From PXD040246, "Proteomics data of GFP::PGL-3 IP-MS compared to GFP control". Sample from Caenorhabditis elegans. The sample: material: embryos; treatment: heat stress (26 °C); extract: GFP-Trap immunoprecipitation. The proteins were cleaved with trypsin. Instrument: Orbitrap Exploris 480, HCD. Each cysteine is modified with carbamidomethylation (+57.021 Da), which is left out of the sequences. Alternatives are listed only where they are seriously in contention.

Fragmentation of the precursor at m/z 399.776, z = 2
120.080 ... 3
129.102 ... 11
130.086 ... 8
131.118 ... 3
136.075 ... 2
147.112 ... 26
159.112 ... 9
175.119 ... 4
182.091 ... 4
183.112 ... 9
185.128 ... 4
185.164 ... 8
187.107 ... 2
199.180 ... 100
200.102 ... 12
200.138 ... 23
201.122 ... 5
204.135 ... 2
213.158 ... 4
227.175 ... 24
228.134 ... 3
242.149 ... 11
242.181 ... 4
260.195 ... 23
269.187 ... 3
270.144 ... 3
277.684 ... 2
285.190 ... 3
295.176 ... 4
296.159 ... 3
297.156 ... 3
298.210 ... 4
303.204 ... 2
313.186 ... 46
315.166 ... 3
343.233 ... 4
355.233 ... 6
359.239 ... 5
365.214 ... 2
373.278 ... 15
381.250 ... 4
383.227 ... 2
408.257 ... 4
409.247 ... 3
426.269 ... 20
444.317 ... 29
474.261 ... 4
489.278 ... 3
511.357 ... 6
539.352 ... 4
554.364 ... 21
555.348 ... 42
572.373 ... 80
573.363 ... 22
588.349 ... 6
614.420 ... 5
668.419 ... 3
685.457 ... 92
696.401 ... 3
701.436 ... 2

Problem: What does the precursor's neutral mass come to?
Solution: Result 797.537 Da; calc: (m/z − 1.00728) × 2.

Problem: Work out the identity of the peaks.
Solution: y1 +K = 147.112, y2 +L = 260.195, y3 +L = 373.278, y4 +A = 444.317, y5 +Q = 572.373, y6 +L = 685.457, y6^2 = 343.233, b2 +IL = 227.175, b3 +Q = 355.233, b4 +A = 426.269, b5 +L = 539.352, y1-18 = 129.102, y1-17 = 130.086, y5-17 = 555.348, b4-18 = 408.257, b4-17 = 409.247, a2 = 199.180, a5 = 511.357, int. AL = 185.128, int. QA = 200.102, int. LQ = 242.149, int. ALL = 298.210, int. LQA = 313.186

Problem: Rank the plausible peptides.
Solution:
1. ILQALLK (prob. 0.98)

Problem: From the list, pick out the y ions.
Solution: y1, y2, y3, y4, y5 and y6.

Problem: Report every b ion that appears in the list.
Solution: b2, b3, b4 and b5.

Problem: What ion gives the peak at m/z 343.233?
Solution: m/z 343.233 is identified as y6^2, representing the last 6 residues (LQALLK), charge 2+.